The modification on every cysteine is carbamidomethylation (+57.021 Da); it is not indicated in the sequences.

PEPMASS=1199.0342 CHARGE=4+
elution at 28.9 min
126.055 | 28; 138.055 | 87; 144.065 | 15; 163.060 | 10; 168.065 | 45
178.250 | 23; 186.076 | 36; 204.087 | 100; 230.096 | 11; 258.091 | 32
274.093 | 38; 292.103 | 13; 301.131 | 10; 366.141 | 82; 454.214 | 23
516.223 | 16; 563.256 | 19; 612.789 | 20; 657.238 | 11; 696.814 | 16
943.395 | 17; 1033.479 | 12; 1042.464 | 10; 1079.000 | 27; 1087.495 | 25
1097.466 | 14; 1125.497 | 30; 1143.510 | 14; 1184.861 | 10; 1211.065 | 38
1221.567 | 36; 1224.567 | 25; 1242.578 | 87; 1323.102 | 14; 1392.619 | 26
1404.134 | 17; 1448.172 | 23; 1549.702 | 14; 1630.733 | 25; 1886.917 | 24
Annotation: none
Top candidate: no confident match
Precursor neutral mass: 4792.108 Da

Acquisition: The sample was prepared from Homo sapiens. Conditions of this sample: material: blood plasma, purified IgG; clinical group: prostate carcinoma; extract: HILIC N-glycopeptide enrichment. Peptides were produced with trypsin as the protease. Mass spectrometer: Orbitrap Fusion Lumos. Fragmentation method: HCD.